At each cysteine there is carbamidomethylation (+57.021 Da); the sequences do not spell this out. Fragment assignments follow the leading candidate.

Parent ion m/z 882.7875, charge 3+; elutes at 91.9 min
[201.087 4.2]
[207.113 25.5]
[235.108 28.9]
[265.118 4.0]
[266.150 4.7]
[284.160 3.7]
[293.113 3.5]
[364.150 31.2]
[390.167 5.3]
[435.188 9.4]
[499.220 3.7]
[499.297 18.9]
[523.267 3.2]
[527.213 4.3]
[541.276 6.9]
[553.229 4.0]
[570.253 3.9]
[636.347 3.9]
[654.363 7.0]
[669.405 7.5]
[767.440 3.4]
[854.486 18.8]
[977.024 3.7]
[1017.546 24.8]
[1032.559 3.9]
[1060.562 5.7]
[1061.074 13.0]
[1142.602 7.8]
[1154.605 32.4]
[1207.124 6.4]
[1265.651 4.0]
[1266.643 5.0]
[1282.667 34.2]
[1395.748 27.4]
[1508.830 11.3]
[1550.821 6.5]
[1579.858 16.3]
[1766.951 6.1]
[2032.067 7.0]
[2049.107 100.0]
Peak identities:
499.297 → y4
669.405 → y6 +GL
854.486 → y8 +GQ
1017.546 → y9 +Y
1154.605 → y10 +H
1282.667 → y11 +Q
1395.748 → y12 +I
1508.830 → y13 +L
1579.858 → y14 +A
2049.107 → y18
1060.562 → y19²⁺ +A
235.108 → b2 +YA
364.150 → b3 +E
527.213 → b4 +Y
1265.651 → y11-NH3
2032.067 → y18-NH3
207.113 → a2
499.220 → a4
201.087 → internal AE
265.118 → internal EY-CO
266.150 → internal PSV-H2O
284.160 → internal PSV
293.113 → internal EY
435.188 → internal AEYA
541.276 → internal PSVWA
654.363 → internal PSVWAL
1266.643 → y11-NH3 13C
Plausible peptides:
1) YAEYAPSVWALIQHYGQGLPQVR	very strong
Mods: none
Theoretical neutral mass: 2645.3391 Da
Precursor mass error: +0.6 ppm
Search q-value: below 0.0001
Protein match: UDP-glucose:glycoprotein glucosyltransferase (SMACR_03536, A0A8S9A3Y6)
Protein positions: 441-463
Taxon: Sordaria macrospora
Measured neutral mass: 2645.341 Da
Residues whose order the peaks leave open: Y1-A2, P6-W9, G16-Q17, G18-L19, P20-R23

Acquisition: Sample source (organism): Sordaria macrospora. Sample details: strain: R19027 (wild type); genotype: wild type; genome: PRJNA391581; material: mycelium; time: 7 days; medium: BMM liquid medium; method: trypsin digestion, pH 8. Digestion: trypsin.